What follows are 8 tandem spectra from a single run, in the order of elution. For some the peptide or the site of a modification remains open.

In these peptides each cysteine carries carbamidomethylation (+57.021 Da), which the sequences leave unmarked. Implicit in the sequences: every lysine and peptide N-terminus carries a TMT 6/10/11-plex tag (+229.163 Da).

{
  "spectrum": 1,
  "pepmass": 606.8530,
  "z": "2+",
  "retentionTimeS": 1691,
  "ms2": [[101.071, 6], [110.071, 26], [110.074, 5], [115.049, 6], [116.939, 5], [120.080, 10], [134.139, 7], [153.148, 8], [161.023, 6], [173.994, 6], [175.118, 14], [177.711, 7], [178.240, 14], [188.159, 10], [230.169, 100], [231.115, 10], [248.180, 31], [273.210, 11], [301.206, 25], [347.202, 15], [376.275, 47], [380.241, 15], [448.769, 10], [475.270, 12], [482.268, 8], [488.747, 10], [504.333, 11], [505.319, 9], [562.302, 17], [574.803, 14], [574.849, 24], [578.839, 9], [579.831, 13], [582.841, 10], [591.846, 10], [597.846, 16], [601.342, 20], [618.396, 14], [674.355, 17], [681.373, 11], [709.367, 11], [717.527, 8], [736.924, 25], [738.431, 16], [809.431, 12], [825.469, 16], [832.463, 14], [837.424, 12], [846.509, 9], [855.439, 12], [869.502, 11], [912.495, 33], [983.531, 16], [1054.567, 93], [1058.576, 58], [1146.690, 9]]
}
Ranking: {"ASSSFQK": "99%"}
Backbone bonds with an ion: 6 of 6; Residues whose order the peaks leave open: none
Explained peaks: 101.071 (immonium Q) | 120.080 (immonium F) | 230.169 (cleaved tag) | 273.210 (a1) | 301.206 (b1) | 376.275 (y1) | 475.270 (b3) | 504.333 (y2) | 562.302 (b4) | 597.846 (precursor-H2O++) | 681.373 (a5) | 709.367 (b5) | 738.431 (y4) | 809.431 (a6) | 825.469 (y5) | 837.424 (b6) | 912.495 (y6)

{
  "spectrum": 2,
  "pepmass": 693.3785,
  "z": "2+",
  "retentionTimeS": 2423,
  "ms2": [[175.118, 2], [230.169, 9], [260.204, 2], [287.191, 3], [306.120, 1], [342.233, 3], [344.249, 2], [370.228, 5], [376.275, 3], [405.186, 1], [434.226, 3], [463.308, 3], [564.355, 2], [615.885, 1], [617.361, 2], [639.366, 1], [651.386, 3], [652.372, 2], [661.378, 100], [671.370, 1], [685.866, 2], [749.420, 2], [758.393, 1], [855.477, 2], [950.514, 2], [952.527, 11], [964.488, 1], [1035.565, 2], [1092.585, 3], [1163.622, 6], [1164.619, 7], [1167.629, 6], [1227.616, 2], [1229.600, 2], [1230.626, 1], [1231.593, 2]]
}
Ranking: {"GM[+15.9949]PGFSTSK": "90%"}
Backbone bonds with an ion: 7 of 8; Residues whose order the peaks leave open: G4-F5
Explained peaks: 230.169 (cleaved tag) | 287.191 (b1) | 370.228 (b2-CH4SO) | 376.275 (y1) | 434.226 (b2) | 463.308 (y2) | 564.355 (y3) | 651.386 (y4) | 661.378 (precursor-CH4SO++) | 671.370 (b5-CH4SO) | 855.477 (y6) | 952.527 (y7) | 1035.565 (y8-CH4SO)

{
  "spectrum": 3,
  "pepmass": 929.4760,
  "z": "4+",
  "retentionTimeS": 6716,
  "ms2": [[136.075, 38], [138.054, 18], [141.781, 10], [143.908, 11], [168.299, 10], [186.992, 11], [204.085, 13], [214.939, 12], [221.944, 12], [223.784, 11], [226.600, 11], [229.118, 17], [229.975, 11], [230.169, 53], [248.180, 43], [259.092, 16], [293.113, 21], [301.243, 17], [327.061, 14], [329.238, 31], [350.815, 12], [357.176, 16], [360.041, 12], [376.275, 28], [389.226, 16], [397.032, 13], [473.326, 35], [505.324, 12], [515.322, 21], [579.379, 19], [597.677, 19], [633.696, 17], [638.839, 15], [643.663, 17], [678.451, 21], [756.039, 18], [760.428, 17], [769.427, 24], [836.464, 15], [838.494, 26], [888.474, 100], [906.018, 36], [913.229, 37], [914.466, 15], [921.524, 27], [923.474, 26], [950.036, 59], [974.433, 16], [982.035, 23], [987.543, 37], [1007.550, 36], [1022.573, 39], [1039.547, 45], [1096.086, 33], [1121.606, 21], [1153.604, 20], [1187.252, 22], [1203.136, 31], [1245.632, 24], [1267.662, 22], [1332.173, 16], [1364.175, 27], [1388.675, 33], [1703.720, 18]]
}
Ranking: not identified

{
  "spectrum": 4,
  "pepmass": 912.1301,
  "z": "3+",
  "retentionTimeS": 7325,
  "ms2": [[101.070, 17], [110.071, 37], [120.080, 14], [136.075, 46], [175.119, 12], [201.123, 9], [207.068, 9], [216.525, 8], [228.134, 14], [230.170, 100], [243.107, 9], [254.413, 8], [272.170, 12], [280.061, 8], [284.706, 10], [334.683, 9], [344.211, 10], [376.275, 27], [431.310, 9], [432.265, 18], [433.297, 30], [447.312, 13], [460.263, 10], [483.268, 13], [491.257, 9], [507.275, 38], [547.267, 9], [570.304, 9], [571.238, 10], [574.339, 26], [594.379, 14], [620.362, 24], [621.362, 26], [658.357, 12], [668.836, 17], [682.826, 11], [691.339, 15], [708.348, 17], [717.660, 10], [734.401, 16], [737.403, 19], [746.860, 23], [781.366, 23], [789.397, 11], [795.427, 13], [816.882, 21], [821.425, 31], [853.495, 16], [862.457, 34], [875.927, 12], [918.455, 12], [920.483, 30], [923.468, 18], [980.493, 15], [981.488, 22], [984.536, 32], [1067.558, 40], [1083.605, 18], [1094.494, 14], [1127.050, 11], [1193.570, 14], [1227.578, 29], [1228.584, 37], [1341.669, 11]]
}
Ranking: unidentified
Seems to contain ions of: NYINQYSDIAVQM[+15.9949]MMHM[+15.9949]QPR [z=3] - 175.119 (y1) | 272.170 (y2) | 507.275 (b2) | 547.267 (y4) | 620.362 (b3) | 734.401 (b4) | 862.457 (b5) | 1227.578 (b8)

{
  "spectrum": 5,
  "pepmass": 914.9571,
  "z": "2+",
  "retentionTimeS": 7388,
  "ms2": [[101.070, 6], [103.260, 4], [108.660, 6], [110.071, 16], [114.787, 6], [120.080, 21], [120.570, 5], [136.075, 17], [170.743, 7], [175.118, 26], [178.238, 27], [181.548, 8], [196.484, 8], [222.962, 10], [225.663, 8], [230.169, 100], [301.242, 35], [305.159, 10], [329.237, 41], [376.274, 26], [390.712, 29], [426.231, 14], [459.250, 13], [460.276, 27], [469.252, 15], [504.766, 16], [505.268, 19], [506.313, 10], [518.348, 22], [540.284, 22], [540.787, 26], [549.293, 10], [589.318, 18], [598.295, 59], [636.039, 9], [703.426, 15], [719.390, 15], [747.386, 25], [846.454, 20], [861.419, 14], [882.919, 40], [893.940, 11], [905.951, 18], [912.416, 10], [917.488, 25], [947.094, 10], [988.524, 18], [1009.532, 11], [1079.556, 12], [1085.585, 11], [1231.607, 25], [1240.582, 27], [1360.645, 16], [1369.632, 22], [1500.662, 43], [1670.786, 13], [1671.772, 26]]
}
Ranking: {"VMEGTVAAQDEFFR": "99%"}
Backbone bonds with an ion: 10 of 13; Residues whose order the peaks leave open: G4-T5, Q9-D10
Explained peaks: 101.070 (immonium Q) | 120.080 (immonium F) | 175.118 (y1) | 230.169 (cleaved tag) | 301.242 (a1) | 305.159 (y2-NH3) | 329.237 (b1) | 460.276 (b2) | 469.252 (y3) | 589.318 (b3) | 598.295 (y4) | 719.390 (a5) | 747.386 (b5) | 846.454 (b6) | 905.951 (precursor-H2O++) | 912.416 (y7) | 917.488 (b7) | 988.524 (b8) | 1231.607 (b10) | 1240.582 (y11) | 1360.645 (b11) | 1369.632 (y12) | 1500.662 (y13)

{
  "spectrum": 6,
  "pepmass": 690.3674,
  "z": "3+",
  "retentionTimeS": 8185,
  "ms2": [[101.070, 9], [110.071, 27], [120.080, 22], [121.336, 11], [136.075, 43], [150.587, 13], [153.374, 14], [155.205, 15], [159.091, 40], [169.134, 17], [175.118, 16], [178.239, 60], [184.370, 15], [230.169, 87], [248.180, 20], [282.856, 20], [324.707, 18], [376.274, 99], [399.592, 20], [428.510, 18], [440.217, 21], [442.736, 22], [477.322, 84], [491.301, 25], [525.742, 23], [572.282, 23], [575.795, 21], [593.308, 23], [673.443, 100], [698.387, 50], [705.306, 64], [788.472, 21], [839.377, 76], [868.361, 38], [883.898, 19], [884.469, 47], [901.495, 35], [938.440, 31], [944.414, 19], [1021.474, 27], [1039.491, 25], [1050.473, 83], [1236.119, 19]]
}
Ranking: {"FSEMDVTLEDPVTK": "99%"}
Backbone bonds with an ion: 8 of 13; Residues whose order the peaks leave open: F1-E3, M4-D5, L8-E9, P11-V12
Explained peaks: 120.080 (immonium F) | 230.169 (cleaved tag) | 376.274 (y1) | 477.322 (y2) | 593.308 (b3) | 673.443 (y4) | 788.472 (y5) | 839.377 (b5) | 938.440 (b6) | 1021.474 (b7-H2O) | 1039.491 (b7)

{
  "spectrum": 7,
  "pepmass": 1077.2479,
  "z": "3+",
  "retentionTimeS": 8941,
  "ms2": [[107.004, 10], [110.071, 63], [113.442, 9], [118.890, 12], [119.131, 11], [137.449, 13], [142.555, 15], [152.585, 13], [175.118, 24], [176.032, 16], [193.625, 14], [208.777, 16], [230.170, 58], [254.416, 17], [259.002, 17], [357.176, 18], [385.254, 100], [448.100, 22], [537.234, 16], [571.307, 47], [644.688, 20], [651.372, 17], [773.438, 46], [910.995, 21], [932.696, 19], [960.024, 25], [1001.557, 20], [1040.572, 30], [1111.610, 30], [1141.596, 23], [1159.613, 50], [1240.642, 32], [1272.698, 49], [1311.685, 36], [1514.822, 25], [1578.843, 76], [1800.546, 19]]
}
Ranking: {"IGPFEVESALIEHPAVAEAAVVSSPDPIR": "90%"}
Backbone bonds with an ion: 12 of 28; Residues whose order the peaks leave open: I1-E5, V6-E7, S8-A9, I11-E12, P14-V16, A20-D26, P27-I28
Explained peaks: 110.071 (immonium H) | 175.118 (y1) | 230.170 (cleaved tag) | 385.254 (y3) | 773.438 (b5) | 960.024 (b16++) | 1001.557 (b7) | 1040.572 (y10) | 1111.610 (y11) | 1141.596 (b9-H2O) | 1159.613 (b9) | 1240.642 (y12) | 1272.698 (b10) | 1311.685 (y13) | 1514.822 (b12) | 1578.843 (y16)

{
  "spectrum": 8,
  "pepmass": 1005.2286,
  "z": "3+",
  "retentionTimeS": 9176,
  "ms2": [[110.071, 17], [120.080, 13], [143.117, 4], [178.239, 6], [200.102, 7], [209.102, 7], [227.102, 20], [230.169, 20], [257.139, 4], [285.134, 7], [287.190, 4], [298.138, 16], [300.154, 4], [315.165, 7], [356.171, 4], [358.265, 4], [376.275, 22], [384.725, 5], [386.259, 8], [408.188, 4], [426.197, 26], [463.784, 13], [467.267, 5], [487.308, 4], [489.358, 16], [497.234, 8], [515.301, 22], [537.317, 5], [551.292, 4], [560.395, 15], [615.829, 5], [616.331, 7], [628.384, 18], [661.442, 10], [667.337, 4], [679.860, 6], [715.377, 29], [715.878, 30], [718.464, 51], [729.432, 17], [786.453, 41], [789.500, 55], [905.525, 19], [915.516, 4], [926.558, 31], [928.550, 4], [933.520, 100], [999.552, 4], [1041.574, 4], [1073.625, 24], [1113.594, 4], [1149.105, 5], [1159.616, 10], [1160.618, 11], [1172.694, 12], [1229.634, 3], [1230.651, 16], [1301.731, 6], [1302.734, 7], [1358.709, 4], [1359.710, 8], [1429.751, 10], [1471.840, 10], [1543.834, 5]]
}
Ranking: {"GVEITGFPEAQALGLEVFHAGTALK": "99%"}
Backbone bonds with an ion: 22 of 24; Residues whose order the peaks leave open: P8-E9, G14-L15
Explained peaks: 110.071 (immonium H) | 120.080 (immonium F) | 200.102 (AQ internal) | 209.102 (HA internal) | 227.102 (PE internal) | 230.169 (cleaved tag) | 257.139 (FH-CO internal) | 285.134 (FH internal) | 287.190 (b1) | 298.138 (PEA internal) | 300.154 (GLE internal) | 356.171 (FHA internal) | 358.265 (a2) | 376.275 (y1) | 386.259 (b2) | 426.197 (PEAQ internal) | 463.784 (y7++) | 487.308 (a3) | 489.358 (y2) | 497.234 (PEAQA internal) | 515.301 (b3) | 537.317 (y8++) | 560.395 (y3) | 628.384 (b4) | 661.442 (y4) | 718.464 (y5) | 729.432 (b5) | 786.453 (b6) | 789.500 (y6) | 905.525 (a7) | 915.516 (b7-H2O) | 926.558 (y7) | 933.520 (b7) | 999.552 (precursor-NH3+++) | 1073.625 (y8) | 1159.616 (b9) | 1160.618 (b9 isotope) | 1172.694 (y9) | 1230.651 (b10) | 1301.731 (y10) | 1302.734 (y10 isotope) | 1358.709 (b11) | 1429.751 (b12) | 1471.840 (y12)

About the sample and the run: The biological material was derived from Felis catus. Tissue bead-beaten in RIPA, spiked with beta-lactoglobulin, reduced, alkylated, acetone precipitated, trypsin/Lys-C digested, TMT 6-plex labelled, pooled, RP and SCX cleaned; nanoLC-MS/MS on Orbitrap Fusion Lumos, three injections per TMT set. For digestion, trypsin was used. Data were collected on Orbitrap Fusion Lumos.